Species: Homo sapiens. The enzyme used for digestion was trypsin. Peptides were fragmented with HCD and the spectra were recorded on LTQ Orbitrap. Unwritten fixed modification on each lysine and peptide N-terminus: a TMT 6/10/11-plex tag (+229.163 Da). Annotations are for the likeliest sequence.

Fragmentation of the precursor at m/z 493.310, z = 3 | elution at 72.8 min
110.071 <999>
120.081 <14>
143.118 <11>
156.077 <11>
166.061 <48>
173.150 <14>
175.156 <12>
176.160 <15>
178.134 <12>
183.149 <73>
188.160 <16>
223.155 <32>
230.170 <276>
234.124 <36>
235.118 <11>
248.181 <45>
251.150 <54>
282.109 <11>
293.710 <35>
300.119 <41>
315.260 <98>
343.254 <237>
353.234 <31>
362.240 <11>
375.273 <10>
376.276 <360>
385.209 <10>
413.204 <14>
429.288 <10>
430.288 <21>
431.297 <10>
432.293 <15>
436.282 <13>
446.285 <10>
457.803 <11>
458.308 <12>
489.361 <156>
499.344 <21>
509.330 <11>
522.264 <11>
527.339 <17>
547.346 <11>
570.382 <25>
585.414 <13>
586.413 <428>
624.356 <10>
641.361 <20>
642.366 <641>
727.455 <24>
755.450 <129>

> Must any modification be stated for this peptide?
No, none.

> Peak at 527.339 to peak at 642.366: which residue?
The spacing comes out at 115.027. That corresponds to aspartate (D), residue mass 115.027.

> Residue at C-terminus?
K = lysine.

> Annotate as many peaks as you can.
{"immonium H": 110.07, "internal LH-CO": 223.16, "intact tag": 230.17, "internal HP": 235.12, "internal LH": 251.15, "internal PSD-H2O": 282.11, "y3(2+)": 293.71, "internal PSD": 300.12, "a1": 315.26, "b1": 343.25, "y4(2+)": 362.24, "y1": 376.28, "internal PSDL": 413.20, "y2": 489.36, "a3": 499.34, "b3-H2O": 509.33, "b3": 527.34, "y3": 586.41, "b4-H2O": 624.36, "b4": 642.37, "a5": 727.46, "b5": 755.45}

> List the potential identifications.
* LPSDLHPIK	0.99

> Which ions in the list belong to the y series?
y1, y2, y3 and y4.

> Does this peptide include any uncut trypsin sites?
None present.